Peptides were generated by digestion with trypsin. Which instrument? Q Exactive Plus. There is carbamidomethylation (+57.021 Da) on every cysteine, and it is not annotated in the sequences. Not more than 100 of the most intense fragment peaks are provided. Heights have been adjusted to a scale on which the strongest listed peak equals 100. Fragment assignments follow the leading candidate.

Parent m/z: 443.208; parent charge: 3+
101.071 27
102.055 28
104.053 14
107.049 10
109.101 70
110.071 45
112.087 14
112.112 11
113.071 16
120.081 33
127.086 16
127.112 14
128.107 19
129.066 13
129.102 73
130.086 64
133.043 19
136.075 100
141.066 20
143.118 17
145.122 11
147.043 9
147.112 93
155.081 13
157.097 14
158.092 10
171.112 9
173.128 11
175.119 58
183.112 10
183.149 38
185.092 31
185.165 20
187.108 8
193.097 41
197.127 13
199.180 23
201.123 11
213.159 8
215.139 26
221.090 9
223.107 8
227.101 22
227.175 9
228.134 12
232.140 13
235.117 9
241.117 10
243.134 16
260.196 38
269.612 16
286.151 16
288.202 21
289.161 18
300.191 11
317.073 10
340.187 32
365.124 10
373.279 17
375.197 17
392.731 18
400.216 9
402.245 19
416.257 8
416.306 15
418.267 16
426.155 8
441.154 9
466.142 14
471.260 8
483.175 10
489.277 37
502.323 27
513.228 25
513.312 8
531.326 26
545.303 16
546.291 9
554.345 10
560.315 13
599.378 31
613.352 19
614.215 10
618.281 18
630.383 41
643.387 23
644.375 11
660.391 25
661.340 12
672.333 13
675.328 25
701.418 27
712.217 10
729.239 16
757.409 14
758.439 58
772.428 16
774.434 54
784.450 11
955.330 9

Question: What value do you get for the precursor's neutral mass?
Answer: 1326.602 Da, obtained as 3 × (m/z − 1.00728).

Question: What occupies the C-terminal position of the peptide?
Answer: K (lysine).

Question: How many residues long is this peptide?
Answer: 11 amino acid residues.

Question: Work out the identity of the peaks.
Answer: 101.071 = immonium Q | 102.055 = immonium E | 104.053 = immonium M | 110.071 = immonium H | 129.102 = y1-18 | 130.086 = y1-17 | 133.043 = a1 | 147.112 = y1 | 260.196 = y2 | 300.191 = y5^2 | 340.187 = PEL internal | 365.124 = b6^2 | 373.279 = y3 | 426.155 = b3 | 441.154 = HGMD internal | 466.142 = b4-17 | 483.175 = b4 | 502.323 = y4 | 599.378 = y5 | 614.215 = b5 | 712.217 = b6-17 | 729.239 = b6 | 955.330 = b8

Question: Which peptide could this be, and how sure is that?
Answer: CQHGMDPELIK, 0.99

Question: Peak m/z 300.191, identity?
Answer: The ion y5^2 gives the peak at m/z 300.191; it corresponds to the last 5 residues (PELIK), charge 2+.

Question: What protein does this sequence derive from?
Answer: Unconventional myosin-Va (Myo5a, Q99104), residues 1674 to 1684.